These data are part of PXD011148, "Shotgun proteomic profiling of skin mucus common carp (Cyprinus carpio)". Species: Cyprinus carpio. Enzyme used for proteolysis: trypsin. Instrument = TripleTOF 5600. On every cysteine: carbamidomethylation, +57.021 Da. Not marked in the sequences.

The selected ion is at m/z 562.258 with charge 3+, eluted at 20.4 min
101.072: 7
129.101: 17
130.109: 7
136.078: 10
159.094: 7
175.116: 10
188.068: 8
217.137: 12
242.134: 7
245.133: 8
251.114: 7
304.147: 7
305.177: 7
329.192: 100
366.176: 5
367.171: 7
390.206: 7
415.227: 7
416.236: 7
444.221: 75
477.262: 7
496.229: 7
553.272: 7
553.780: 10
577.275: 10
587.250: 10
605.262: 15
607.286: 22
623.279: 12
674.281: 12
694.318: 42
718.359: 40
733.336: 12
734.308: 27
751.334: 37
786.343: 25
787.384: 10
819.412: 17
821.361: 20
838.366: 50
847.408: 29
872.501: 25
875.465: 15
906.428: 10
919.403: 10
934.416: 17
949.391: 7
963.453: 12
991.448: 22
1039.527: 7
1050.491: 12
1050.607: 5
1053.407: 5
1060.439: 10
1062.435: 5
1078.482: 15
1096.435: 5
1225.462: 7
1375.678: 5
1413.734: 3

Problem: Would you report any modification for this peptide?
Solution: None to report.

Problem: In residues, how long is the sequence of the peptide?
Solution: Peptide length = 15 residues.

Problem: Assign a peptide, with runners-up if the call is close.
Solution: IFRDGEESGSYDGPR
Chance of being right: 0.99

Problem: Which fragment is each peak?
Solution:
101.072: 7 unassigned
129.101: 17 unassigned
130.109: 7 unassigned
136.078: 10 imm Y
159.094: 7 unassigned
175.116: 10 y1
188.068: 8 unassigned
217.137: 12 unassigned
242.134: 7 unassigned
245.133: 8 unassigned
251.114: 7 unassigned
304.147: 7 y5(2+)
305.177: 7 unassigned
329.192: 100 y3
366.176: 5 unassigned
367.171: 7 y7-H2O(2+)
390.206: 7 unassigned
415.227: 7 unassigned
416.236: 7 unassigned
444.221: 75 y4
477.262: 7 unassigned
496.229: 7 b9(2+)
553.272: 7 unassigned
553.780: 10 unassigned
577.275: 10 unassigned
587.250: 10 unassigned
605.262: 15 unassigned
607.286: 22 y5
623.279: 12 unassigned
674.281: 12 unassigned
694.318: 42 y6
718.359: 40 b6
733.336: 12 y7-H2O
734.308: 27 y7-NH3
751.334: 37 y7
786.343: 25 y14(2+)
787.384: 10 unassigned
819.412: 17 unassigned
821.361: 20 unassigned
838.366: 50 y8
847.408: 29 b7
872.501: 25 unassigned
875.465: 15 unassigned
906.428: 10 a8
919.403: 10 unassigned
934.416: 17 b8
949.391: 7 y9-H2O
963.453: 12 a9
991.448: 22 b9
1039.527: 7 unassigned
1050.491: 12 a10
1050.607: 5 unassigned
1053.407: 5 unassigned
1060.439: 10 unassigned
1062.435: 5 unassigned
1078.482: 15 b10
1096.435: 5 y10
1225.462: 7 unassigned
1375.678: 5 unassigned
1413.734: 3 unassigned

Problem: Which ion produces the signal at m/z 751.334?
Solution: m/z 751.334 is identified as y7, representing the last 7 residues (GSYDGPR), charge 1+.

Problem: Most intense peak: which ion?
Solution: m/z 329.192 represents y3, namely the last 3 residues (GPR), charge 1+.